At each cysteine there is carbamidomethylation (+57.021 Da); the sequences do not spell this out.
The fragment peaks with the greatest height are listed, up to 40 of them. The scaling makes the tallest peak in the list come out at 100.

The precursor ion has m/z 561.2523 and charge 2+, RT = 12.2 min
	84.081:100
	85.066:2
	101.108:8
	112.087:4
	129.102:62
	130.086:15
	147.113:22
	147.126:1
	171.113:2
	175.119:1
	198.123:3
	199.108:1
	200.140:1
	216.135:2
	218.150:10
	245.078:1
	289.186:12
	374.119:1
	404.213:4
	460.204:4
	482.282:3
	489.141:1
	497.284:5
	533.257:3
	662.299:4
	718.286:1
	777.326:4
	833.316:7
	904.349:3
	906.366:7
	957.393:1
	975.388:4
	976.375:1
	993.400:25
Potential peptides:
  KSEDEEDAAK | high
Modified residues: none; Molecular formula: C44H72N12O22; Theoretical neutral mass: 1120.4884 Da; Matched intensity: 93%; Backbone bonds with an ion: 9 of 9; Residues whose order the peaks leave open: none
Fragment matches:
147.113  y1
218.150  y2
289.186  y3
404.213  y4
533.257  y5
662.299  y6
777.326  y7
906.366  y8
993.400  y9
216.135  b2
460.204  b4
718.286  b6
833.316  b7
904.349  b8
975.388  b9
129.102  y1-H2O
130.086  y1-NH3
200.140  y2-H2O
976.375  y9-NH3
198.123  b2-H2O
199.108  b2-NH3
101.108  a1
245.078  int(ED)
374.119  int(EDE)
84.081  immonium K-NH3

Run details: Source organism: Homo sapiens. Sample conditions: material: cell line; strain: OVKATE. The proteins underwent trypsin digestion. Dissociation method: HCD.